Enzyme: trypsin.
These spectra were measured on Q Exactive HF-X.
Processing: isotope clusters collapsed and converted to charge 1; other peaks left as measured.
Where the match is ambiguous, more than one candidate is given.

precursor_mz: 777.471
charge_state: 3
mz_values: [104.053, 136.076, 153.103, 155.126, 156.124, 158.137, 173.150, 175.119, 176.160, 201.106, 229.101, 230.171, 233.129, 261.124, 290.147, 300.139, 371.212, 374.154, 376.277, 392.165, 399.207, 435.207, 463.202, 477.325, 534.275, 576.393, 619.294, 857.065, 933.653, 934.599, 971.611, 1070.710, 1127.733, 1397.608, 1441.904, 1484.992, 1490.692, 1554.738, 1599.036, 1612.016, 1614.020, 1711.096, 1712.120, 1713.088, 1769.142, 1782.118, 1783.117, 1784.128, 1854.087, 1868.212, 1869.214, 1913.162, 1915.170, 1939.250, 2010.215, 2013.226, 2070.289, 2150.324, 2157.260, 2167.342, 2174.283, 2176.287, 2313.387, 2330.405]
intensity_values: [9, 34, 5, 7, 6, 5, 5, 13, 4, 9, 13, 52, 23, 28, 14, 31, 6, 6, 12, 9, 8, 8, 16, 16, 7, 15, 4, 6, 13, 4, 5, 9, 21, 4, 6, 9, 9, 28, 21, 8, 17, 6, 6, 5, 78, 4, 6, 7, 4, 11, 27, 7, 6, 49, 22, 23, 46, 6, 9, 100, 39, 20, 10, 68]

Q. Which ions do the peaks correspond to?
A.
mz,ion
376.277,y1 +K(tmt)
477.325,y2 +T
576.393,y3 +V
933.653,y4 +K(tmt)
1070.710,y5 +H
1127.733,y6 +G
1484.992,y7 +K(tmt)
1599.036,y8 +N
1712.120,y9 +L
1769.142,y10 +G
1868.212,y11 +V
1939.250,y12 +A
2070.289,y13 +M
2167.342,y14 +P
261.124,b2 +YP
392.165,b3 +M
463.202,b4 +A
619.294,b6 +VG
1854.087,b13
2150.324,y14-NH3
374.154,b3-H2O
233.129,a2
435.207,a4
2330.405,precursor
201.106,internal-PM-CO
229.101,internal-PM
300.139,internal-PMA
399.207,internal-PMAV
104.053,immonium M
136.076,immonium Y
230.171,intact tag

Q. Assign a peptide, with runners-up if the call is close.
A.
#1 YPMAVGLNK(tmt)GHK(tmt)VTK(tmt) [0.99]

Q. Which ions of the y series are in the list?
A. y1, y2, y3, y4, y5, y6, y7, y8, y9, y10, y11, y12, y13 and y14.

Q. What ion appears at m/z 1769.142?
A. m/z 1769.142 represents y10, namely the last 10 residues (GLNKGHKVTK), charge 1+.

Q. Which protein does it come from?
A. Large ribosomal subunit protein eL36 (RPL36, Q9Y3U8), residues 5 to 19.